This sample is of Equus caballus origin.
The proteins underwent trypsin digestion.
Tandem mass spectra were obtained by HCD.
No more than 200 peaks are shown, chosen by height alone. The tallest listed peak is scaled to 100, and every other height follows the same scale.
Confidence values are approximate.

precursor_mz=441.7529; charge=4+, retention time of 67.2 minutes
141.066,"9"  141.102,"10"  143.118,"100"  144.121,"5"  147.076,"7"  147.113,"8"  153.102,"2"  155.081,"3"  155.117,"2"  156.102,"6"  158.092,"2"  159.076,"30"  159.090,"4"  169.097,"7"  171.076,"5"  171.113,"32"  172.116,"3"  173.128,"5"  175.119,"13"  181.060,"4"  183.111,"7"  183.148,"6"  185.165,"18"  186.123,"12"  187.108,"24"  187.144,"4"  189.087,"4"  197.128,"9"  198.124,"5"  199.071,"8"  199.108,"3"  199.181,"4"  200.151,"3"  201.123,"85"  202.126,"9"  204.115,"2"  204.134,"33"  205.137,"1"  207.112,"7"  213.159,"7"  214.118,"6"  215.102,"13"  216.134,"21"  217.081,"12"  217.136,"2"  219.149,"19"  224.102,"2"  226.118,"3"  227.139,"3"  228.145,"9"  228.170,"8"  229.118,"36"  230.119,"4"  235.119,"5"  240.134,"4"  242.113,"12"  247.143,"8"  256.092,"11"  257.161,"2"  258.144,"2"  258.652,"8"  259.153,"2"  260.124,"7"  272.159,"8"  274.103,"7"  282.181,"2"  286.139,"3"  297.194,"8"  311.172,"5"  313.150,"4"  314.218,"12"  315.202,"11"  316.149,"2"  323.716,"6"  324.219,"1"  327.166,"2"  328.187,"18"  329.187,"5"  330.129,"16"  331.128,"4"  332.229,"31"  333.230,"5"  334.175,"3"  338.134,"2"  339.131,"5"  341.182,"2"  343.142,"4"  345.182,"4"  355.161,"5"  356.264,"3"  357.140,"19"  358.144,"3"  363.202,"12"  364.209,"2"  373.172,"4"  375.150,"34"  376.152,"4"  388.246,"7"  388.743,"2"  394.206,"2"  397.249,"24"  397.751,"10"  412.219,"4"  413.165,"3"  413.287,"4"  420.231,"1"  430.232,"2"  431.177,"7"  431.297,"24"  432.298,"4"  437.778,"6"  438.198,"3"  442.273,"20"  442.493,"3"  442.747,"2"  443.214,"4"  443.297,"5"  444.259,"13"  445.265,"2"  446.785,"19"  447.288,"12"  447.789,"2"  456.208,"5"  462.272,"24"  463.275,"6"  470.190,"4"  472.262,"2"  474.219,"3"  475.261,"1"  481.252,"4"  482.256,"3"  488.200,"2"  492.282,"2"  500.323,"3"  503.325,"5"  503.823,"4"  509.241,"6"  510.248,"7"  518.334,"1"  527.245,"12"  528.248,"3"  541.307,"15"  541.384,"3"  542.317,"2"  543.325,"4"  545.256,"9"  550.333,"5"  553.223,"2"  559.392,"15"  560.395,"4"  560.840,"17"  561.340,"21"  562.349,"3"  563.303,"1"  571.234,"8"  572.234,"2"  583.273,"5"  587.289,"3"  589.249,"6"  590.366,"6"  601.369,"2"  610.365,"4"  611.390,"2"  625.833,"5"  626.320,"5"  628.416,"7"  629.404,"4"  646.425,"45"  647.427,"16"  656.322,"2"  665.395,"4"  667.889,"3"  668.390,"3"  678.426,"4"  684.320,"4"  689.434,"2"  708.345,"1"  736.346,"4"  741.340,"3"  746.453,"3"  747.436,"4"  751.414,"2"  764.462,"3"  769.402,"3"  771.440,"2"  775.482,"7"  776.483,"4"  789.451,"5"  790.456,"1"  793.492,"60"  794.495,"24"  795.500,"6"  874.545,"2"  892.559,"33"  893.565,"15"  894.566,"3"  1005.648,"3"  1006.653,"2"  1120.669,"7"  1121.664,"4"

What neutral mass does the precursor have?
Evaluating 4 × (m/z − 1.00728) gives 1762.982 Da.

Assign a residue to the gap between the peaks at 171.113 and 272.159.
Gap of 101.046 observed, consistent with residue mass 101.048 for threonine (T).

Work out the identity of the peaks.
y1 +K = 147.11 | y2 +G = 204.13 | y3 +K = 332.23 | y4 +V = 431.30 | y5 +K = 559.39 | y6 +S = 646.43 | y6^2+ = 323.72 | y7 +F = 793.49 | y7^2+ = 397.25 | y8 +V = 892.56 | y8^2+ = 446.79 | y9 +I = 1005.65 | y9^2+ = 503.33 | y10 +D = 1120.67 | y10^2+ = 560.84 | y12^2+ +DV = 667.89 | b2 +AV = 171.11 | b3 +T = 272.16 | b5 +GT = 430.23 | b6 +D = 545.26 | y2-H2O = 186.12 | y2-NH3 = 187.11 | y3-H2O = 314.22 | y3-NH3 = 315.20 | y4-H2O = 413.29 | y6-H2O = 628.42 | y7-H2O = 775.48 | y7-H2O^2+ = 388.25 | y8-H2O = 874.55 | y8-H2O^2+ = 437.78 | y11-H2O^2+ = 601.37 | b2-H2O = 153.10 | b4-H2O = 311.17 | b5-H2O = 412.22 | b6-H2O = 527.25 | b8-H2O = 741.34 | a2 = 143.12 | TG-H2O internal = 141.07 | TG internal = 159.08 | VT-CO internal = 173.13 | VT-H2O internal = 183.11 | IV-CO internal = 185.17 | TD-CO internal = 189.09 | SK-H2O internal = 198.12 | TD-H2O internal = 199.07 | VT internal = 201.12 | IV internal = 213.16 | DV internal = 215.10 | SK internal = 216.13 | TD internal = 217.08 | VF-CO internal = 219.15 | KV internal = 228.17 | DI internal = 229.12 | VTG-H2O internal = 240.13 | TGT-H2O internal = 242.11 | VF internal = 247.14 | GTD-H2O internal = 256.09 | VTG internal = 258.14 | TGT internal = 260.12 | GTD internal = 274.10 | TDV internal = 316.15 | VDI internal = 328.19 | DVD internal = 330.13 | VFS internal = 334.18 | KVK internal = 356.26 | FSK internal = 363.20 | GTDV internal = 373.17 | TGTD internal = 375.15 | TDVD internal = 431.18 | DVDI internal = 443.21 | SKVK internal = 443.30 | VFSK internal = 462.27 | a2 13C = 144.12 | b2 13C = 172.12 | VT internal 13C = 202.13 | y2 13C = 205.14 | SK internal 13C = 217.14 | DI internal 13C = 230.12 | y6^2+ 13C = 324.22 | VDI internal 13C = 329.19 | y3 13C = 333.23 | FSK internal 13C = 364.21 | TGTD internal 13C = 376.15 | y7^2+ 13C = 397.75 | y4 13C = 432.30 | y8^2+ 13C = 447.29 | y8^2+ 13C2 = 447.79 | VFSK internal 13C = 463.28 | y9^2+ 13C = 503.82 | b6-H2O 13C = 528.25 | y5 13C = 560.40 | y10^2+ 13C = 561.34 | y6 13C = 647.43 | y12^2+ 13C = 668.39 | y7-H2O 13C = 776.48 | y7 13C = 794.50 | y7 13C2 = 795.50 | y8 13C = 893.57 | y8 13C2 = 894.57 | y9 13C = 1006.65 | y10 13C = 1121.66

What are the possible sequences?
AVTGTDVDIVFSKVKGK
Confidence: 0.99

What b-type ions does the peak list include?
b2, b3, b5 and b6.

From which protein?
Tubulin polymerization-promoting protein family member 3 (TPPP3, A0A9L0T629), residues 103 to 119.

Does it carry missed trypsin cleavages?
It contains 2, located after K13 and K15.

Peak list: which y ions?
y1, y2, y3, y4, y5, y6, y7, y8, y9, y10 and y12.